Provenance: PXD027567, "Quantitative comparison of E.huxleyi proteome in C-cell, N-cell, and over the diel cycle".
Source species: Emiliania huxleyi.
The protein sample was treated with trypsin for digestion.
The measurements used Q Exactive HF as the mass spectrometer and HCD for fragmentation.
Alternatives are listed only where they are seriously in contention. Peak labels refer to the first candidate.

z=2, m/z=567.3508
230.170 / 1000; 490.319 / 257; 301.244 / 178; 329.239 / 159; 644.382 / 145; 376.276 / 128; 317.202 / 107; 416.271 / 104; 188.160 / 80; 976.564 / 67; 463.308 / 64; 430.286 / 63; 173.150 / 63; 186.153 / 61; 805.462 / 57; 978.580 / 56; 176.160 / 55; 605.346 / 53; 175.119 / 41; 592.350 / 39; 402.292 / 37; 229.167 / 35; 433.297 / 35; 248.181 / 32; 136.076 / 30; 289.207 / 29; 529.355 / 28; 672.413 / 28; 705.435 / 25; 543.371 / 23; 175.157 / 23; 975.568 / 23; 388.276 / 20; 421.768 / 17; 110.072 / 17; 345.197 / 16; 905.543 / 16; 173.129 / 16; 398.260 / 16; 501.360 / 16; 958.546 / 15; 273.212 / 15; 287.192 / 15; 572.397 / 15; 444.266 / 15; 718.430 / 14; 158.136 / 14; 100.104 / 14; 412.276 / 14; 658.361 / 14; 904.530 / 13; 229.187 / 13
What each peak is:
y1 +K[TMT6plex]: 376.276
y2 +G: 433.297
y3 +G: 490.319
y4 +D: 605.346
y5 +L: 718.430
y6 +S: 805.462
b1 +[TMT6plex]-V: 329.239
b2 +S: 416.271
b3 +L: 529.355
b4 +D: 644.382
b2-H2O: 398.260
a1: 301.244
a2: 388.276
a3: 501.360
whole tag: 230.170
Suggested sequence: [TMT6plex]-VSLDGGK[TMT6plex], 99%
Mods: a TMT 6/10/11-plex tag on the N-terminus and a TMT 6/10/11-plex tag on K7
Elemental formula: C44[13C]8H90N10[15N]2O15
Calculated mass: 1132.6858 Da
Share of listed intensity explained: 64%
Cleavages seen: 6 of 6
Protein's organism: Emiliania huxleyi
Order not shown by the fragments: none